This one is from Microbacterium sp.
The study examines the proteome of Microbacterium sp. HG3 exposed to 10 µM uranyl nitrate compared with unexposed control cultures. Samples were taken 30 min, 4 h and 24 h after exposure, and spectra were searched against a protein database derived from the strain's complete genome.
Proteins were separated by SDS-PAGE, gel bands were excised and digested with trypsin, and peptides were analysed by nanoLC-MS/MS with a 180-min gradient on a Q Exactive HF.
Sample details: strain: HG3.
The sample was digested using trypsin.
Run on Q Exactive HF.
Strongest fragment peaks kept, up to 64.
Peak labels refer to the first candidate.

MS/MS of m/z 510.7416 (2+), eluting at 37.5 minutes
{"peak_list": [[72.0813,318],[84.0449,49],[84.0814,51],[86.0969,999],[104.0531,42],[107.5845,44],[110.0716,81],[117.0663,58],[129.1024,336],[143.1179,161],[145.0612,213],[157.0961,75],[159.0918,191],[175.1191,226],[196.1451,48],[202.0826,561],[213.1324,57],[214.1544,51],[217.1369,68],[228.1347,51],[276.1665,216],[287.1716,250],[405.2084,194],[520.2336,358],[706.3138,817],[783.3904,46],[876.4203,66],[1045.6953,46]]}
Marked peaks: [(86.0969, "Imm-L/I"), (706.3138, "y5"), (202.0826, "b3"), (520.2336, "y4"), (175.1191, "y1"), (276.1665, "y2"), (145.0612, "b2"), (405.2084, "y3"), (159.0918, "Imm-W"), (876.4203, "y7"), (117.0663, "a2"), (228.1347, "internal GGL"), (84.0449, "Imm-E-H2O")]
Candidates, best first:
#1 SGGLWDETR [high]
Modified residues: none
Precursor error: +1.4 ppm
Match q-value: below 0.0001
Observed mass: 1019.469 Da